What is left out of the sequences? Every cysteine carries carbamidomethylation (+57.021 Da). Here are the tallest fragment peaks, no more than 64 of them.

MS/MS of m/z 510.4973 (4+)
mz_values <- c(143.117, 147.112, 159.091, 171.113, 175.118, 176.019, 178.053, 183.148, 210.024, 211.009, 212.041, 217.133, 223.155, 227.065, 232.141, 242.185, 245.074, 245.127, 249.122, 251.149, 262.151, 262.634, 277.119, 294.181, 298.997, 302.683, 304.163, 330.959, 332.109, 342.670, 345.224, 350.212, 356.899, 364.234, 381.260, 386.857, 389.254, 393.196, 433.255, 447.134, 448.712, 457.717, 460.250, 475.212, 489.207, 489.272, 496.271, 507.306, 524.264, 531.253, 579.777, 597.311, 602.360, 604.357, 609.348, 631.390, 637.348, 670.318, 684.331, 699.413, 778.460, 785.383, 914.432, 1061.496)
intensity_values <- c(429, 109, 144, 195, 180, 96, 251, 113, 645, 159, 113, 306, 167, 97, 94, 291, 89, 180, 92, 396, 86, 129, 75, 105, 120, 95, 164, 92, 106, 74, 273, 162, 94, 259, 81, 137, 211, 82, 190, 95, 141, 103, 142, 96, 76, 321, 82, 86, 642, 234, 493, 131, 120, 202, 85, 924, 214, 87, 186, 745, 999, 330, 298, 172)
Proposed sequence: HLICIEDPFETSHDLGR
Certainty: 99%
Mods: only the fixed ones; Elemental formula: C88H135N25O29S; Backbone bonds with an ion: 14 of 16; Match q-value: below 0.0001; Order not fixed by the main ion series: H1-L2, E6-D7
What each peak is: b4 (524.264); y10++ (579.777); b2 (251.149); y7 (785.383); y8 (914.432); y3 (345.224); b3 (364.234); y9++ (531.253); b5 (637.348); y6 (684.331); y1 (175.118); y9 (1061.496); a2 (223.155); y4 (460.250); y8-H2O++ (448.712); y10+++ (386.857); y5 (597.311); b4++ (262.634); y8++ (457.717); y2 (232.141); a5 (609.348); a4 (496.271); y7++ (393.196); y6++ (342.670)

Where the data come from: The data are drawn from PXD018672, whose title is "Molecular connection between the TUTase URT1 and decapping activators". Taxonomy: Arabidopsis thaliana. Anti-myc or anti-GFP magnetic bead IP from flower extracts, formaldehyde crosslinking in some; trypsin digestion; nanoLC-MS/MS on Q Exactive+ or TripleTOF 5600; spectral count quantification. The proteins were cleaved with trypsin.